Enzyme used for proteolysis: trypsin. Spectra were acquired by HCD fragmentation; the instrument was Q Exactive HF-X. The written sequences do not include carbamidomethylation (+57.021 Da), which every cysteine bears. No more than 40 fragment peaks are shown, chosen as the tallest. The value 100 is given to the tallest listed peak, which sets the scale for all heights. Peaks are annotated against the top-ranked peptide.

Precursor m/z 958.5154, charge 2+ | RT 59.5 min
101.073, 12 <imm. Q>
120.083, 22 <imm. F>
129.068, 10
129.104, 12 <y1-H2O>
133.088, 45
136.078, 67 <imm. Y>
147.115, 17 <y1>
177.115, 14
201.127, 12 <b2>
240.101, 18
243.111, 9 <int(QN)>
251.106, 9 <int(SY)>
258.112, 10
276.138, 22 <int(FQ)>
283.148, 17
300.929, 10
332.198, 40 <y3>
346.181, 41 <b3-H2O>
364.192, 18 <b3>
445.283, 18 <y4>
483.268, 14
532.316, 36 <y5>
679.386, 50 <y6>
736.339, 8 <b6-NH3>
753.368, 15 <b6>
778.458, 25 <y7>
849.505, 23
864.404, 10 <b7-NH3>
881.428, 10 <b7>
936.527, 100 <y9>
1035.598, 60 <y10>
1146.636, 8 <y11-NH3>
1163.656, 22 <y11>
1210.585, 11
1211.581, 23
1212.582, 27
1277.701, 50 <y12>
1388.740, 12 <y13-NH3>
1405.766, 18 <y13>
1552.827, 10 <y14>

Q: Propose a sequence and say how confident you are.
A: ISYFQNQVSAVFSLGQK
Reliability: 0.99
Other possibilities: none found

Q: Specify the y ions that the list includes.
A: y1, y3, y4, y5, y6, y7, y9, y10, y11, y12, y13 and y14.

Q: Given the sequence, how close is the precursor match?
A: theoretical_mz=958.4993; error=+16.8 ppm.

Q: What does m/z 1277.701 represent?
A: m/z 1277.701: y12, the last 12 residues (NQVSAVFSLGQK), charge 1+.